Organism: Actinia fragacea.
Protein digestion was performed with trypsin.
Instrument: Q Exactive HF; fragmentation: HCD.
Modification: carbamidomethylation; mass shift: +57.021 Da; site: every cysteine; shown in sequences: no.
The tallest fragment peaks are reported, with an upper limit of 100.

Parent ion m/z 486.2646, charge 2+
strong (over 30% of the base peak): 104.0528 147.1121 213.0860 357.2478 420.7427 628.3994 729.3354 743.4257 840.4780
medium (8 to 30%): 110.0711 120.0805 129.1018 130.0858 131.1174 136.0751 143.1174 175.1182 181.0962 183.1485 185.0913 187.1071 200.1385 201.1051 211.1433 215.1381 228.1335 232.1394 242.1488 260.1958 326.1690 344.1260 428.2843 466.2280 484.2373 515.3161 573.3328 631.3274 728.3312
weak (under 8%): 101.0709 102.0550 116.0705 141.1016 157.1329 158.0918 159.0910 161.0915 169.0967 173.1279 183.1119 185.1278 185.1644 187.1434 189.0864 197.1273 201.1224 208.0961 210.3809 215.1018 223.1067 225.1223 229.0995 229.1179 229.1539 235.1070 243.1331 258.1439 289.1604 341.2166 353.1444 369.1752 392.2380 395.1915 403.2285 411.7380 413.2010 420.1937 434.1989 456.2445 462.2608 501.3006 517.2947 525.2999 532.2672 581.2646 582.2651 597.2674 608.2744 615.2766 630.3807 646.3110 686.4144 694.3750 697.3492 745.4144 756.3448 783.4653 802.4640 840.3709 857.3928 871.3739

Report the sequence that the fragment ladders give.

Taking the precursor at m/z 486.2646 with its charge of 2+, we get a neutral mass of 970.515 Da.

The y series goes from the C-terminus, and its starting value is water plus a proton (19.018):
y1 147.1121: +128.0943 = K
y2 260.1958: +113.0837 = L/I
y3 357.2478: +97.0520 = P
y4 428.2843: +71.0365 = A
y5 515.3161: +87.0318 = S
y6 628.3994: +113.0833 = L/I
y7 743.4257: +115.0263 = D
y8 840.4780: +97.0523 = P
End of the y ladder to MH+: 131.04 = M

The b ladder begins at 1.007 (a proton) and is read from the N-terminus:
b2 229.0995: +228.0922 = maybe D + L/I, or E + V, or M + P, or N + N; order not shown
b3 344.1260: +115.0265 = D
b(n) 615.2766: +271.1506 = a stretch that the mass alone does not identify
What remains between the final b ion and the whole peptide (MH+, less water)? 338.23 = a stretch that the mass alone does not identify

The spectrum is assigned to MPDLSAPIK, calculated mass 970.516 Da. Telling L from I takes more than these masses.

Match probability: 99%
Peaks accounted for:
  104.05 immonium M
  129.10 y1-H2O
  130.09 y1-NH3
  141.10 internal-AP-CO
  147.11 y1
  169.10 internal-AP
  173.13 internal-LS-CO
  183.11 internal-LS-H2O
  183.15 internal-PI-CO
  185.09 internal-PD-CO
  201.11 a2
  201.12 internal-LS
  211.14 internal-PI
  213.09 internal-PD
  229.10 b2
  229.12 internal-DL
  260.20 y2
  326.17 internal-PDL
  344.13 b3
  357.25 y3
  411.74 y8-H2O^2
  413.20 internal-PDLS
  420.74 y8^2
  428.28 y4
  484.24 internal-PDLSA
  515.32 y5
  597.27 b6-H2O
  615.28 b6
  628.40 y6
  743.43 y7
  840.48 y8